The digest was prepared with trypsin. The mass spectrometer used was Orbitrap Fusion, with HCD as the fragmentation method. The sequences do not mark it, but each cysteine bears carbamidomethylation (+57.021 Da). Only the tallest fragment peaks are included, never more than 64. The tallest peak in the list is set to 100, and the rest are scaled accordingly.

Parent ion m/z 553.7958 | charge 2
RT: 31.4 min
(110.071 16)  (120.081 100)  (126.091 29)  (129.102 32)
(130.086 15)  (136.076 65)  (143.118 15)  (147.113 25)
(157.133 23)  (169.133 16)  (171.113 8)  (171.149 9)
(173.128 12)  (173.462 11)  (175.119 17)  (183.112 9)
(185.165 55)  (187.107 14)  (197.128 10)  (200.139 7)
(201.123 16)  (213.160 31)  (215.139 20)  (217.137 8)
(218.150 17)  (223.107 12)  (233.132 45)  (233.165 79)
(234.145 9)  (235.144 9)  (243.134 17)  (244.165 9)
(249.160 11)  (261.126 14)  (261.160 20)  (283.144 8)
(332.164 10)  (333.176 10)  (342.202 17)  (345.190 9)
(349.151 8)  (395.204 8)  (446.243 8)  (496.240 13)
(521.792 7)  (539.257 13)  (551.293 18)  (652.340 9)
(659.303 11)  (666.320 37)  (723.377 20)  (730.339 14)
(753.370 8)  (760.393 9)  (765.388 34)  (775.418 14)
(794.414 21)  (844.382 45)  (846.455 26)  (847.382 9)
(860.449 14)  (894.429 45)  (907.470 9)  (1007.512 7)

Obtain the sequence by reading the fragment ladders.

Precursor m/z 553.7958, charge 2+, neutral mass 1105.577 Da.

y series, C-terminal residue first, counted from water plus a proton (19.018):
y1 175.119: +156.101 = R
y3 395.204: +220.085 = possibly G + Y (order not shown)
y? 551.293: +156.089 = possibly R, or G + V (order not shown)
y? 666.320: +115.027 = D
y? 765.388: +99.068 = V
y? 894.429: +129.041 = E
y? 1007.512: +113.083 = L/I
From the final y ion to the full peptide (MH+): 99.07 = V

In the b series, reading runs from the N-terminus and begins at a proton (1.007):
b2 213.160: +212.153 = possibly L/I + V (order not shown)
b3 342.202: +129.042 = E

That gives VLEVD(156.089 Da)(220.085 Da)R; these steps do not settle the rest. L = Leu or Ile.

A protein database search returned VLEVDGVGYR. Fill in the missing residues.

Gap 156.089 -> GV (156.090)
Gap 220.085 -> GY (220.085)
Whole peptide: calculated 1105.577 Da, measured 1105.577.

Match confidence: 99%
Annotation:
y1	175.119
y3	395.204
y5	551.293
y6	666.320
y7	765.388
y8	894.429
y9	1007.512
b2	213.160
b3	342.202
a2	185.165
imm(Y)	136.076